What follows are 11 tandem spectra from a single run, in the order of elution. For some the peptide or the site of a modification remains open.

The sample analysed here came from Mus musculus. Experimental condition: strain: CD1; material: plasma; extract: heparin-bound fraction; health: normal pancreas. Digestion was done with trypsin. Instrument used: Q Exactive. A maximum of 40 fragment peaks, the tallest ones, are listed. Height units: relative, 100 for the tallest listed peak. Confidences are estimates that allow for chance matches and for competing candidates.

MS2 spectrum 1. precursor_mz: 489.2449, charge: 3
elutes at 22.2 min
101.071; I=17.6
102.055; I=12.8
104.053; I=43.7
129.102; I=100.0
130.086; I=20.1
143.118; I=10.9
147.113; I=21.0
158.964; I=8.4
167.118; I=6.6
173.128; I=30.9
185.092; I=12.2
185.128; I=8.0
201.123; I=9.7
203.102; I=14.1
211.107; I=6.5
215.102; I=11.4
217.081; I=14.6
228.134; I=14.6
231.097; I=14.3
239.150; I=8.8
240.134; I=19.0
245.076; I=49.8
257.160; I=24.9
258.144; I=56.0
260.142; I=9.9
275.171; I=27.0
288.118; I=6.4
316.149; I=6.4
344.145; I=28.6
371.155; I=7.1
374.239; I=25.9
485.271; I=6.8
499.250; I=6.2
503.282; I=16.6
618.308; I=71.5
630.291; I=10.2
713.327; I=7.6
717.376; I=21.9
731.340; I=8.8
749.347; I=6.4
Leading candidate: MKTEGTTVDEVQK (prob. 0.99)
Calculated monoisotopic mass: 1464.7130 Da
Bonds covered: 7 of 12
Protein: Complement component C8 alpha chain (C8a, Q8K182)
Fragment ions:
101.071; I=17.6 "imm Q"
102.055; I=12.8 "imm E"
104.053; I=43.7 "imm M"
129.102; I=100.0 "y1-H2O"
130.086; I=20.1 "y1-NH3"
143.118; I=10.9 "?"
147.113; I=21.0 "y1"
158.964; I=8.4 "?"
167.118; I=6.6 "?"
173.128; I=30.9 "int. TV-CO"
185.092; I=12.2 "int. TT-H2O"
185.128; I=8.0 "?"
201.123; I=9.7 "int. TV"
203.102; I=14.1 "int. TT"
211.107; I=6.5 "?"
215.102; I=11.4 "int. VD"
217.081; I=14.6 "int. DE-CO"
228.134; I=14.6 "int. VQ"
231.097; I=14.3 "int. TE"
239.150; I=8.8 "?"
240.134; I=19.0 "?"
245.076; I=49.8 "int. DE"
257.160; I=24.9 "y2-H2O"
258.144; I=56.0 "y2-NH3"
260.142; I=9.9 "b2"
275.171; I=27.0 "y2"
288.118; I=6.4 "int. TEG"
316.149; I=6.4 "int. TVD"
344.145; I=28.6 "int. VDE"
371.155; I=7.1 "?"
374.239; I=25.9 "y3"
485.271; I=6.8 "y4-H2O"
499.250; I=6.2 "?"
503.282; I=16.6 "y4"
618.308; I=71.5 "y5"
630.291; I=10.2 "b6-H2O"
713.327; I=7.6 "?"
717.376; I=21.9 "y6"
731.340; I=8.8 "b7-H2O"
749.347; I=6.4 "b7"

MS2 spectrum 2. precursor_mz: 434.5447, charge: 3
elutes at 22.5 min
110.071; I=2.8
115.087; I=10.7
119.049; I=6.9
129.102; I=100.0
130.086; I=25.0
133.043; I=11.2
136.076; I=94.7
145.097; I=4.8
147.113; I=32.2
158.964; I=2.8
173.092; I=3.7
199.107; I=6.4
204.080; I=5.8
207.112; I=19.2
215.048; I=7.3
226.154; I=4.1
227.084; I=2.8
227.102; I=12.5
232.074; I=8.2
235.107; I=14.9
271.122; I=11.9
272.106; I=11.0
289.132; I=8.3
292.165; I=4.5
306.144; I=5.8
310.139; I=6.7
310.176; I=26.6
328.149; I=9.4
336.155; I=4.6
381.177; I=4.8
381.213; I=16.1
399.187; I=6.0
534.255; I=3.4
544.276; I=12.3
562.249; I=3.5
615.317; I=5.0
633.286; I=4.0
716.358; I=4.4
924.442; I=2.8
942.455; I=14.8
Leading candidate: AC[Carbamidomethyl]KPETAYAYK (prob. 0.99)
Calculated monoisotopic mass: 1300.6122 Da
Bonds covered: 8 of 10
Fragment ions:
110.071; I=2.8 "?"
115.087; I=10.7 "?"
119.049; I=6.9 "?"
129.102; I=100.0 "y1-H2O"
130.086; I=25.0 "y1-NH3"
133.043; I=11.2 "imm C(cam)"
136.076; I=94.7 "imm Y"
145.097; I=4.8 "int. TA-CO"
147.113; I=32.2 "y1"
158.964; I=2.8 "?"
173.092; I=3.7 "int. TA"
199.107; I=6.4 "int. PE-CO"
204.080; I=5.8 "a2"
207.112; I=19.2 "int. AY-CO"
215.048; I=7.3 "?"
226.154; I=4.1 "int. KP"
227.084; I=2.8 "?"
227.102; I=12.5 "int. PE"
232.074; I=8.2 "b2"
235.107; I=14.9 "int. AY"
271.122; I=11.9 "?"
272.106; I=11.0 "?"
289.132; I=8.3 "int. C[Carbamidomethyl]K"
292.165; I=4.5 "y2-H2O"
306.144; I=5.8 "int. AYA"
310.139; I=6.7 "int. PET-H2O"
310.176; I=26.6 "y2"
328.149; I=9.4 "int. PET"
336.155; I=4.6 "int. TAY"
381.177; I=4.8 "?"
381.213; I=16.1 "y3"
399.187; I=6.0 "int. PETA"
534.255; I=3.4 "?"
544.276; I=12.3 "y4"
562.249; I=3.5 "int. PETAY"
615.317; I=5.0 "y5"
633.286; I=4.0 "int. PETAYA"
716.358; I=4.4 "y6"
924.442; I=2.8 "y8-H2O"
942.455; I=14.8 "y8"

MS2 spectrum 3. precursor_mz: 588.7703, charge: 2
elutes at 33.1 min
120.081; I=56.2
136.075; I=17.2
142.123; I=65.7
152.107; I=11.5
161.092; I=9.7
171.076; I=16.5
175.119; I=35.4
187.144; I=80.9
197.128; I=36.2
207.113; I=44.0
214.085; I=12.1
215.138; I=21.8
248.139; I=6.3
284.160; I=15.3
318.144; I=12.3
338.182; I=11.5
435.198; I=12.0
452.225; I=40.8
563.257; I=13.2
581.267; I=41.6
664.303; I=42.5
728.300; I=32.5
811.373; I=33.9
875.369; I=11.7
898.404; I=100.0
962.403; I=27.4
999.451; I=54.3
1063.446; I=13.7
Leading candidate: ITSFM[Oxidation]ENYR (prob. 0.99)
Calculated monoisotopic mass: 1175.5281 Da
Bonds covered: 8 of 8
Protein: Apolipoprotein B-100 (Apob, E9Q414)
Fragment ions:
120.081; I=56.2 "imm F"
136.075; I=17.2 "imm Y"
142.123; I=65.7 "?"
152.107; I=11.5 "?"
161.092; I=9.7 "?"
171.076; I=16.5 "?"
175.119; I=35.4 "y1"
187.144; I=80.9 "a2"
197.128; I=36.2 "b2-H2O"
207.113; I=44.0 "?"
214.085; I=12.1 "?"
215.138; I=21.8 "b2"
248.139; I=6.3 "?"
284.160; I=15.3 "b3-H2O"
318.144; I=12.3 "?"
338.182; I=11.5 "y2"
435.198; I=12.0 "y3-NH3"
452.225; I=40.8 "y3"
563.257; I=13.2 "y4-H2O"
581.267; I=41.6 "y4"
664.303; I=42.5 "y5-CH4SO"
728.300; I=32.5 "y5"
811.373; I=33.9 "y6-CH4SO"
875.369; I=11.7 "y6"
898.404; I=100.0 "y7-CH4SO"
962.403; I=27.4 "y7"
999.451; I=54.3 "y8-CH4SO"
1063.446; I=13.7 "y8"

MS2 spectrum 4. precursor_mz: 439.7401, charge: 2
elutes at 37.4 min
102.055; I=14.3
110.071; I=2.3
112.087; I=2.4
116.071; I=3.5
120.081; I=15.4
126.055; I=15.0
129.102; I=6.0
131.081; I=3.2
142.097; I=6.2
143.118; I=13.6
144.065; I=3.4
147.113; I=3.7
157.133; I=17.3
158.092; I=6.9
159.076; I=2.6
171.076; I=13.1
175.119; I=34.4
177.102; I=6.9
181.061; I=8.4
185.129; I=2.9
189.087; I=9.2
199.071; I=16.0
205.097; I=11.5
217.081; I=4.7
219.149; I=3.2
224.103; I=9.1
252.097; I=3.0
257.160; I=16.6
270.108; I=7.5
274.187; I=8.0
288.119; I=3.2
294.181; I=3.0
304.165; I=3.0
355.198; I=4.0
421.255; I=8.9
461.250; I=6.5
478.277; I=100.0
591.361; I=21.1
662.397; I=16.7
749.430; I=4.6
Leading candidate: ESAIGFVR (prob. 0.99)
Calculated monoisotopic mass: 877.4658 Da
Bonds covered: 7 of 7
Protein: Lactotransferrin (Ltf, P08071)
Fragment ions:
102.055; I=14.3 "a1"
110.071; I=2.3 "?"
112.087; I=2.4 "imm R-NH3"
116.071; I=3.5 "?"
120.081; I=15.4 "imm F"
126.055; I=15.0 "?"
129.102; I=6.0 "?"
131.081; I=3.2 "int. SA-CO"
142.097; I=6.2 "?"
143.118; I=13.6 "?"
144.065; I=3.4 "?"
147.113; I=3.7 "?"
157.133; I=17.3 "int. AI-CO"
158.092; I=6.9 "y1-NH3"
159.076; I=2.6 "int. SA"
171.076; I=13.1 "?"
175.119; I=34.4 "y1"
177.102; I=6.9 "int. GF-CO"
181.061; I=8.4 "?"
185.129; I=2.9 "int. AI"
189.087; I=9.2 "a2"
199.071; I=16.0 "b2-H2O"
205.097; I=11.5 "int. GF"
217.081; I=4.7 "b2"
219.149; I=3.2 "?"
224.103; I=9.1 "?"
252.097; I=3.0 "?"
257.160; I=16.6 "y2-NH3"
270.108; I=7.5 "b3-H2O"
274.187; I=8.0 "y2"
288.119; I=3.2 "b3"
294.181; I=3.0 "?"
304.165; I=3.0 "int. GFV"
355.198; I=4.0 "?"
421.255; I=8.9 "y3"
461.250; I=6.5 "y4-NH3"
478.277; I=100.0 "y4"
591.361; I=21.1 "y5"
662.397; I=16.7 "y6"
749.430; I=4.6 "y7"

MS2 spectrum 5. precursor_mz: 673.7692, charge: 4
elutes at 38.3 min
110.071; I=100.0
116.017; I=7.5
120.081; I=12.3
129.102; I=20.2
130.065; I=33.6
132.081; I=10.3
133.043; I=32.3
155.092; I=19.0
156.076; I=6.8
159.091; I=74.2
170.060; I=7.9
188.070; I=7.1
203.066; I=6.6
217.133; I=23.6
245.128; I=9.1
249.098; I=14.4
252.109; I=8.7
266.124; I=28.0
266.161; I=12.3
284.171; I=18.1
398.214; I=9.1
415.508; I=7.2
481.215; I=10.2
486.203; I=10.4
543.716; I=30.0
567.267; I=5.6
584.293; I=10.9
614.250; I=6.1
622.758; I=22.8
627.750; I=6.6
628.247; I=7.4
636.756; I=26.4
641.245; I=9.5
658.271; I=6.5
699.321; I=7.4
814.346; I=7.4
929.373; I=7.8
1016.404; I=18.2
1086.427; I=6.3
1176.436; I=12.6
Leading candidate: HQSQC[Carbamidomethyl]KDSDWPFC[Carbamidomethyl]SDDDWNHK (prob. 0.99)
Calculated monoisotopic mass: 2691.0503 Da
Bonds covered: 14 of 20
Protein: Fibrinogen alpha chain (Fga, E9PV24)
Fragment ions:
110.071; I=100.0 "imm H"
116.017; I=7.5 "?"
120.081; I=12.3 "imm F"
129.102; I=20.2 "y1-H2O"
130.065; I=33.6 "?"
132.081; I=10.3 "?"
133.043; I=32.3 "imm C(cam)"
155.092; I=19.0 "?"
156.076; I=6.8 "?"
159.091; I=74.2 "imm W"
170.060; I=7.9 "?"
188.070; I=7.1 "?"
203.066; I=6.6 "int. DS"
217.133; I=23.6 "int. PF-CO"
245.128; I=9.1 "int. PF"
249.098; I=14.4 "b2-NH3"
252.109; I=8.7 "int. NH"
266.124; I=28.0 "b2"
266.161; I=12.3 "y2-H2O"
284.171; I=18.1 "y2"
398.214; I=9.1 "y3"
415.508; I=7.2 "?"
481.215; I=10.2 "b4"
486.203; I=10.4 "b8^2+"
543.716; I=30.0 "b9^2+"
567.267; I=5.6 "y4-NH3"
584.293; I=10.9 "y4"
614.250; I=6.1 "?"
622.758; I=22.8 "?"
627.750; I=6.6 "b10-H2O^2+"
628.247; I=7.4 "b10-NH3^2+"
636.756; I=26.4 "b10^2+"
641.245; I=9.5 "b5"
658.271; I=6.5 "?"
699.321; I=7.4 "y5"
814.346; I=7.4 "y6"
929.373; I=7.8 "y7"
1016.404; I=18.2 "y8"
1086.427; I=6.3 "b9"
1176.436; I=12.6 "y9"

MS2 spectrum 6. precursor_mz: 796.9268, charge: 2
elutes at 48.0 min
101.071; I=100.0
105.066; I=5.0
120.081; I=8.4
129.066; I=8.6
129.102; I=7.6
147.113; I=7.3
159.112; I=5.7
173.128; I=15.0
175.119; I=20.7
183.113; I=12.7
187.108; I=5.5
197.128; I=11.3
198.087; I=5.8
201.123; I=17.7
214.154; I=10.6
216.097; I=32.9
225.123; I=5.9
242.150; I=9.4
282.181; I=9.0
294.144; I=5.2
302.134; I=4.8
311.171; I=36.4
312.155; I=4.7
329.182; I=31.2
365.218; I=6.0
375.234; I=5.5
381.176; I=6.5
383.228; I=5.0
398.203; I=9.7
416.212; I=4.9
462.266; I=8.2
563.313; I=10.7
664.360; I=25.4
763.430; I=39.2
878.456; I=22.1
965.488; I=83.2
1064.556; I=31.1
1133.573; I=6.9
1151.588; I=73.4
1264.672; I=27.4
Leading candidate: LSQLSVSDVTTSSLR (prob. 0.99)
Calculated monoisotopic mass: 1591.8417 Da
Bonds covered: 12 of 14
Fragment ions:
101.071; I=100.0 "imm Q"
105.066; I=5.0 "?"
120.081; I=8.4 "?"
129.066; I=8.6 "?"
129.102; I=7.6 "?"
147.113; I=7.3 "?"
159.112; I=5.7 "int. SV-CO"
173.128; I=15.0 "a2"
175.119; I=20.7 "y1"
183.113; I=12.7 "b2-H2O"
187.108; I=5.5 "int. SV"
197.128; I=11.3 "?"
198.087; I=5.8 "int. SQ-H2O"
201.123; I=17.7 "b2"
214.154; I=10.6 "int. QL-CO"
216.097; I=32.9 "int. SQ"
225.123; I=5.9 "?"
242.150; I=9.4 "int. QL"
282.181; I=9.0 "?"
294.144; I=5.2 "?"
302.134; I=4.8 "int. VSD"
311.171; I=36.4 "b3-H2O"
312.155; I=4.7 "b3-NH3"
329.182; I=31.2 "b3"
365.218; I=6.0 "?"
375.234; I=5.5 "y3"
381.176; I=6.5 "?"
383.228; I=5.0 "?"
398.203; I=9.7 "?"
416.212; I=4.9 "int. SQLS"
462.266; I=8.2 "y4"
563.313; I=10.7 "y5"
664.360; I=25.4 "y6"
763.430; I=39.2 "y7"
878.456; I=22.1 "y8"
965.488; I=83.2 "y9"
1064.556; I=31.1 "y10"
1133.573; I=6.9 "y11-H2O"
1151.588; I=73.4 "y11"
1264.672; I=27.4 "y12"

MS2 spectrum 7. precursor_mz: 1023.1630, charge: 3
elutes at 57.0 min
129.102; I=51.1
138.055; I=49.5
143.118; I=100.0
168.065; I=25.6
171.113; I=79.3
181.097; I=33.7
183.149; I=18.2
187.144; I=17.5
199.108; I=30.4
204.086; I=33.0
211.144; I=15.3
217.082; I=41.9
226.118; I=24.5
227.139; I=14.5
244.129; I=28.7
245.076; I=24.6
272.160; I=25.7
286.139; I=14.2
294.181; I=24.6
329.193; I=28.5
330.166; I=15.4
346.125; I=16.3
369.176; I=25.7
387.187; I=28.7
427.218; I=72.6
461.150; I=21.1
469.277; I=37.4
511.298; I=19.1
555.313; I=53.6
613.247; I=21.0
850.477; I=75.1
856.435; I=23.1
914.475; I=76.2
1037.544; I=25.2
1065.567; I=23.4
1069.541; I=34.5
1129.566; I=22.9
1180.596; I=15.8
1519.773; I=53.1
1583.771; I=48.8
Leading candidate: GLTDEDGLEPTIDKPLEDSQPLEM[Oxidation]VGPR (prob. 0.90)
Calculated monoisotopic mass: 3066.4703 Da
Bonds covered: 9 of 27
Protein: Inter-alpha-trypsin inhibitor heavy chain H1 (Itih1, Q61702)
Fragment ions:
129.102; I=51.1 "?"
138.055; I=49.5 "?"
143.118; I=100.0 "a2"
168.065; I=25.6 "?"
171.113; I=79.3 "b2"
181.097; I=33.7 "?"
183.149; I=18.2 "?"
187.144; I=17.5 "?"
199.108; I=30.4 "?"
204.086; I=33.0 "?"
211.144; I=15.3 "?"
217.082; I=41.9 "?"
226.118; I=24.5 "?"
227.139; I=14.5 "?"
244.129; I=28.7 "?"
245.076; I=24.6 "?"
272.160; I=25.7 "b3"
286.139; I=14.2 "int. DGL"
294.181; I=24.6 "?"
329.193; I=28.5 "y3"
330.166; I=15.4 "int. LTD"
346.125; I=16.3 "int. TDE"
369.176; I=25.7 "b4-H2O"
387.187; I=28.7 "b4"
427.218; I=72.6 "int. PTID"
461.150; I=21.1 "int. TDED"
469.277; I=37.4 "?"
511.298; I=19.1 "y5-CH4SO"
555.313; I=53.6 "int. PTIDK"
613.247; I=21.0 "b6-H2O"
850.477; I=75.1 "y8-CH4SO"
856.435; I=23.1 "y15^2+"
914.475; I=76.2 "y8"
1037.544; I=25.2 "y19-CH4SO^2+"
1065.567; I=23.4 "y10-CH4SO"
1069.541; I=34.5 "y19^2+"
1129.566; I=22.9 "y10"
1180.596; I=15.8 "y11-CH4SO"
1519.773; I=53.1 "y14-CH4SO"
1583.771; I=48.8 "y14"

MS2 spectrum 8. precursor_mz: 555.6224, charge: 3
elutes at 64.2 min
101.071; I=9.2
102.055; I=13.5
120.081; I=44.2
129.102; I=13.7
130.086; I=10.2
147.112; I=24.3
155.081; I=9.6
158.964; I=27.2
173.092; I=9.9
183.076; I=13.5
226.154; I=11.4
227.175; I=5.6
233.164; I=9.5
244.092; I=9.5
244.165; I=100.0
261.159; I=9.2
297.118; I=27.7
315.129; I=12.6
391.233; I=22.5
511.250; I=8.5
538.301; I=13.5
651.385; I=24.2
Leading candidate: EANLTEDQILFFPK (prob. 0.90)
Calculated monoisotopic mass: 1663.8457 Da
Bonds covered: 6 of 13
Protein: Complement component C8 gamma chain (C8g, Q8VCG4)
Fragment ions:
101.071; I=9.2 "imm Q"
102.055; I=13.5 "a1"
120.081; I=44.2 "imm F"
129.102; I=13.7 "y1-H2O"
130.086; I=10.2 "y1-NH3"
147.112; I=24.3 "y1"
155.081; I=9.6 "?"
158.964; I=27.2 "?"
173.092; I=9.9 "a2"
183.076; I=13.5 "b2-H2O"
226.154; I=11.4 "y2-H2O"
227.175; I=5.6 "int. IL"
233.164; I=9.5 "int. LF-CO"
244.092; I=9.5 "int. DQ"
244.165; I=100.0 "y2"
261.159; I=9.2 "int. LF"
297.118; I=27.7 "b3-H2O"
315.129; I=12.6 "b3"
391.233; I=22.5 "y3"
511.250; I=8.5 "b5-H2O"
538.301; I=13.5 "y4"
651.385; I=24.2 "y5"

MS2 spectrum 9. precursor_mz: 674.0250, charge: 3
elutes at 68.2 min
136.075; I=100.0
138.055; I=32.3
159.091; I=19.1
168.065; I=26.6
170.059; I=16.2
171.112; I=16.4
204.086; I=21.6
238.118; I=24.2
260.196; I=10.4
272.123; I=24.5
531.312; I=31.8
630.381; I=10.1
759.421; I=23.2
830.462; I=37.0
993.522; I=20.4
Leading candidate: SSNSGLLGPTLYAEVGDVIK (prob. 0.90)
Calculated monoisotopic mass: 2019.0524 Da
Bonds covered: 6 of 19
Protein: Coagulation factor V (F5, O88783)
Fragment ions:
136.075; I=100.0 "imm Y"
138.055; I=32.3 "?"
159.091; I=19.1 "?"
168.065; I=26.6 "?"
170.059; I=16.2 "?"
171.112; I=16.4 "int. GL"
204.086; I=21.6 "?"
238.118; I=24.2 "?"
260.196; I=10.4 "y2"
272.123; I=24.5 "int. VGD"
531.312; I=31.8 "y5"
630.381; I=10.1 "y6"
759.421; I=23.2 "y7"
830.462; I=37.0 "y8"
993.522; I=20.4 "y9"

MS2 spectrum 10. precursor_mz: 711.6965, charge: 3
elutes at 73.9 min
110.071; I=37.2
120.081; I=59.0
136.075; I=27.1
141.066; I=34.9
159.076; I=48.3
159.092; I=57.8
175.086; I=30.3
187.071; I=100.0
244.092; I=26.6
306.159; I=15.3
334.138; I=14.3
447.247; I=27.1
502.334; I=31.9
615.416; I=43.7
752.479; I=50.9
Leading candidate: GEGEFWLGNDYLHLLTLR (prob. 0.90)
Calculated monoisotopic mass: 2132.0691 Da
Bonds covered: 5 of 17
Protein: Fibrinogen alpha chain (Fga, E9PV24)
Fragment ions:
110.071; I=37.2 "imm H"
120.081; I=59.0 "imm F"
136.075; I=27.1 "imm Y"
141.066; I=34.9 "?"
159.076; I=48.3 "a2"
159.092; I=57.8 "imm W"
175.086; I=30.3 "?"
187.071; I=100.0 "b2"
244.092; I=26.6 "b3"
306.159; I=15.3 "?"
334.138; I=14.3 "int. GEF"
447.247; I=27.1 "?"
502.334; I=31.9 "y4"
615.416; I=43.7 "y5"
752.479; I=50.9 "y6"

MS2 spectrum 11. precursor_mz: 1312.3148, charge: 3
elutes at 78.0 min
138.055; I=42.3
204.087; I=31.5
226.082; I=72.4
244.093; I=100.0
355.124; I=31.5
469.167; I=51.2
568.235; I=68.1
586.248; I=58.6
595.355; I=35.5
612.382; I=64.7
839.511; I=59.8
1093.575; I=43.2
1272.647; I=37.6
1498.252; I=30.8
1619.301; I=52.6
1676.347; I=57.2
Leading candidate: ENENVINEYSSILEDQRLYIDETVNDNIPLNLR (prob. 0.60)
Fragment ions:
138.055; I=42.3 "?"
204.087; I=31.5 "?"
226.082; I=72.4 "b2-H2O"
244.093; I=100.0 "b2"
355.124; I=31.5 "b3-H2O"
469.167; I=51.2 "b4-H2O"
568.235; I=68.1 "b5-H2O"
586.248; I=58.6 "b5"
595.355; I=35.5 "y5-NH3"
612.382; I=64.7 "y5"
839.511; I=59.8 "y7"
1093.575; I=43.2 "y18^2+"
1272.647; I=37.6 "?"
1498.252; I=30.8 "?"
1619.301; I=52.6 "?"
1676.347; I=57.2 "?"